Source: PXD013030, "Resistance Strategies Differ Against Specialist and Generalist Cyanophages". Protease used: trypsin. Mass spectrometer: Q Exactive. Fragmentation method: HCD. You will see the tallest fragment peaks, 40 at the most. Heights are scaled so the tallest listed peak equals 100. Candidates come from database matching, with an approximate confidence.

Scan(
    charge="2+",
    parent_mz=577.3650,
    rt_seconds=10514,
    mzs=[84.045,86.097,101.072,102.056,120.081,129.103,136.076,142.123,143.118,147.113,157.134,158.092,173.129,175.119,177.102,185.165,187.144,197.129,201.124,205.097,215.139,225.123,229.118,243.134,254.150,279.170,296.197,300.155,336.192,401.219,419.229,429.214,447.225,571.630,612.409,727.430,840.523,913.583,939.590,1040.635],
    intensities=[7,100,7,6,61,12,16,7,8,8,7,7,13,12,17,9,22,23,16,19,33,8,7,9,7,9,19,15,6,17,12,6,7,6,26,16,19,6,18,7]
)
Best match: ITVLDPIALAK (very strong, 99%)
PTMs: none | Formula: C54H96N12O15 | Precursor mass error: +3.1 ppm | Intensity explained: 52% | Backbone bonds with an ion: 6 of 10 | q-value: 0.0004 | Precursor neutral mass: 1152.715 Da | Order not fixed by the main ion series: P6-A10
Labelled peaks:
L/I immonium	86.097
b2	215.139
y6	612.409
b2-H2O	197.129
a2	187.144
y8	840.523
b3-H2O	296.197
y9	939.590
y7	727.430
y2-NH3	201.124
y1-H2O	129.103
y1	147.113
int. LD	229.118
y10	1040.635